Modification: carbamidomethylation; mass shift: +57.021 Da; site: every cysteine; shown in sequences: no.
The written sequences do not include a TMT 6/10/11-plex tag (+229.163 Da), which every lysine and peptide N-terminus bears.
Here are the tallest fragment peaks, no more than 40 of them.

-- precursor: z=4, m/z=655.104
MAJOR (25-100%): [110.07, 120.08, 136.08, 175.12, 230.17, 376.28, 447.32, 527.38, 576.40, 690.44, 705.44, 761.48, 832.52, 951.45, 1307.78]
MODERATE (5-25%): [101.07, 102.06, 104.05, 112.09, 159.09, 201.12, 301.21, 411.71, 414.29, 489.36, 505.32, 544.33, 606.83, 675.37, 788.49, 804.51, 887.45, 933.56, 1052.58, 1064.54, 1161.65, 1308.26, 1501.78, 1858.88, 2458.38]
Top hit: AIIYAATGNGSVGDYMVESLK, 99%
Explained intensity: 63%
Bond coverage: 13 of 20
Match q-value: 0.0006
From protein: Asparaginase (ansA, Q0KAG0)
Position in protein: 286-306
Order not fixed by the main ion series: G8-G10, S11-M16
Assignments: 102.06 = imm(E), 104.05 = imm(M), 136.08 = imm(Y), 201.12 = int(SL), 230.17 = tag ion, 301.21 = b1, 376.28 = y1, 414.29 = b2, 489.36 = y2, 527.38 = b3, 576.40 = y3, 690.44 = b4, 705.44 = y4, 761.48 = b5, 804.51 = y5, 832.52 = b6, 933.56 = b7, 1161.65 = b10, 1501.78 = b14-H2O

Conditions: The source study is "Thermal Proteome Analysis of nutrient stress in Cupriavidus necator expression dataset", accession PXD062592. The sample material stems from Cupriavidus necator H16. The study examines how Cupriavidus necator H16 responds to nitrogen limitation, which induces PHA bioplastic production. Cells were grown 48 h in minimal gluconate medium with full or limited ammonium. They were compared by expression proteomics and by TMT-labelled thermal proteome profiling of intact cells across a heat gradient. The sample: strain: H16; material: cells. Digestion enzyme: trypsin. Analysis was carried out on Q Exactive. Charge deconvolution was applied to those fragments whose charge was readable.